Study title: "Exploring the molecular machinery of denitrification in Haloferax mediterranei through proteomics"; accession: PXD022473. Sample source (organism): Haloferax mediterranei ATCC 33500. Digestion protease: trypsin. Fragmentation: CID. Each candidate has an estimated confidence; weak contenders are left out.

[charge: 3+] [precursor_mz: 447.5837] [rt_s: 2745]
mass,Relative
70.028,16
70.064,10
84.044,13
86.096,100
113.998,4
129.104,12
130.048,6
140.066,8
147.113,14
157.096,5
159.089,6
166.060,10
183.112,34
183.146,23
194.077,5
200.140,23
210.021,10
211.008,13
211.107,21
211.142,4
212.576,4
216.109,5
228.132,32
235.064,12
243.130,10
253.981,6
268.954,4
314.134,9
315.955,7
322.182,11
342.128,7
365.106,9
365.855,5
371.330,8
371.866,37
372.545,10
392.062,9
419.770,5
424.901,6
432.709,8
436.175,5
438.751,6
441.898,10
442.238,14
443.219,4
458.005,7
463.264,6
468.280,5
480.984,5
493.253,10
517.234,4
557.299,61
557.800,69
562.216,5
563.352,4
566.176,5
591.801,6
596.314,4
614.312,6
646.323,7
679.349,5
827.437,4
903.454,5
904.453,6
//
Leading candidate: LNPIEKPSEWK
Match confidence: 0.90
Theoretical neutral mass: 1339.7136 Da; Precursor mass error: +11.7 ppm; Share of listed intensity explained: 54%; Bond coverage: 5 of 10; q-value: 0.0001; Order not shown by the fragments: P3-I4, E5-K6, P7-W10
Peak labels: 70.064 is P immonium; 84.044 is E-H2O immonium; 86.096 is L/I immonium; 147.113 is y1; 159.089 is W immonium; 200.140 is a2; 211.107 is b2-NH3; 228.132 is b2; 314.134 is int(PSE); 371.866 is y9 3+; 441.898 is parent-NH3 3+; 443.219 is y7-H2O 2+; 468.280 is int(PIEK); 557.299 is y9 2+; 557.800 is y9 2+ isotope; 614.312 is y10 2+; 646.323 is y5; 903.454 is y7